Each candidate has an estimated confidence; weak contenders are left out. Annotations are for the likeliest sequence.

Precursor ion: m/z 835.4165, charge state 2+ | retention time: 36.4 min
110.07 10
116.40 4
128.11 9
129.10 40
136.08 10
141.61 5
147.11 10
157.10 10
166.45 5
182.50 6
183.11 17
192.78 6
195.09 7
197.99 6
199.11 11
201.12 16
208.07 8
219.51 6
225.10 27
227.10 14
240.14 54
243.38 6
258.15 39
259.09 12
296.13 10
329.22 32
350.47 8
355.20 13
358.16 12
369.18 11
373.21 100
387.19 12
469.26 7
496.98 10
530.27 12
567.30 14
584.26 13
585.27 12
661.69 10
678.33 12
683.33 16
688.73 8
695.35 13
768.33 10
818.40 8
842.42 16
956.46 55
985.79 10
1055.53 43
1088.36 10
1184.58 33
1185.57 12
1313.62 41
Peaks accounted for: imm. H at 110.07 | y1-H2O at 129.10 | y1 at 147.11 | int. GV at 157.10 | b2-H2O at 183.11 | int. GH at 195.09 | int. PE-CO at 199.11 | b2 at 201.12 | int. PE at 227.10 | b3-H2O at 240.14 | b3 at 258.15 | int. EE at 259.09 | y3-H2O at 355.20 | int. VEE at 358.16 | y3 at 373.21 | int. TGVE at 387.19 | y6-NH3 at 678.33 | y6 at 695.35 | y7 at 842.42 | y8 at 956.46 | y9 at 1055.53 | y10 at 1184.58 | y11 at 1313.62
Match: VTGVEEVNFQGHPEK
Estimated probability: 99%
PTMs: none | Molecular formula: C73H112N20O25 | Calculated mass: 1668.8107 Da | Intensity explained: 66% | Cleavages seen: 10 of 14 | From protein: Calpain-8 (CAPN8, A6NHC0) | Protein's organism: Homo sapiens | Neutral mass: 1668.818 Da | Residues whose order the peaks leave open: V1-T2, Q10-H12, P13-E14

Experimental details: Source organism: Homo sapiens. These are HCD spectra.